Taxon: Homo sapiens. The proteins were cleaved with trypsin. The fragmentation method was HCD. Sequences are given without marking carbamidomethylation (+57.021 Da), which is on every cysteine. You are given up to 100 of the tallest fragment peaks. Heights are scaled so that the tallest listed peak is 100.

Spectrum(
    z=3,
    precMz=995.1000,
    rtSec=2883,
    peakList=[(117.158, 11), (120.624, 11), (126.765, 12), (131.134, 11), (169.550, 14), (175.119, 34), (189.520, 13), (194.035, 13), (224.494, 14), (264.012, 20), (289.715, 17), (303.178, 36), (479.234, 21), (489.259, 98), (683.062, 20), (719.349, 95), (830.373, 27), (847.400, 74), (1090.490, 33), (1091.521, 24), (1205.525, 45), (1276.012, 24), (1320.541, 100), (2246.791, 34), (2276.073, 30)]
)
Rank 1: YNQAQLEELDDETLDDDQQTEWQR at M+1
Conf.: 0.45
Runners-up: YN[Deamidated]QAQLEELDDETLDDDQQTEWQR (confidence 0.25); YNQAQ[Deamidated]LEELDDETLDDDQQTEWQR (confidence 0.10); YNQ[Deamidated]AQLEELDDETLDDDQQTEWQR (confidence 0.10)
Protein match: Exportin-6 (XPO6, Q96QU8); Location: 465-488; Taxon: Homo sapiens; Observed mass: 2982.278 Da (M+1 peak)
Fragment ions (first sequence):
y1: 175.119
y2: 303.178
y7-H2O++: 479.234
y3: 489.259
y5: 719.349
b7-NH3: 830.373
b7: 847.400
y8: 1090.490
y9: 1205.525
y10: 1320.541